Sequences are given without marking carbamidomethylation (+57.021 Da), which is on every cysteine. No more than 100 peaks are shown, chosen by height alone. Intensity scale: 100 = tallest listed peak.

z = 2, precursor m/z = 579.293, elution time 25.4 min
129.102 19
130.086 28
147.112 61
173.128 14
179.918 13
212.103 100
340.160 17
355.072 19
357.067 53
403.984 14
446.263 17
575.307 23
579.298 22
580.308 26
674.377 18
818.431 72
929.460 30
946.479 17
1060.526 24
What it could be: {"PNQGSVEDAIK": 0.99}
Molecular formula: C48H80N14O19; Share of listed intensity explained: 73%; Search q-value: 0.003; Protein's organism: Canis lupus; Order not shown by the fragments: G4-S5, D8-I10
Annotation: 129.102 (y_1-H2O), 130.086 (y_1-NH3), 147.112 (y_1), 212.103 (b_2), 340.160 (b_3), 446.263 (y_4), 575.307 (y_5), 674.377 (y_6), 818.431 (y_8), 929.460 (y_9-NH3), 946.479 (y_9), 1060.526 (y_10)

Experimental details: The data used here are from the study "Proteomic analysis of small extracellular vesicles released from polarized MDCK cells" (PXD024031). Derived from Canis lupus familiaris. Recorded for this sample: strain: MDCK; material: small extracellular vesicles (100,000 g pellet) from conditioned medium; medium: culture medium without fetal bovine serum. enzyme=trypsin. Acquired on Q Exactive.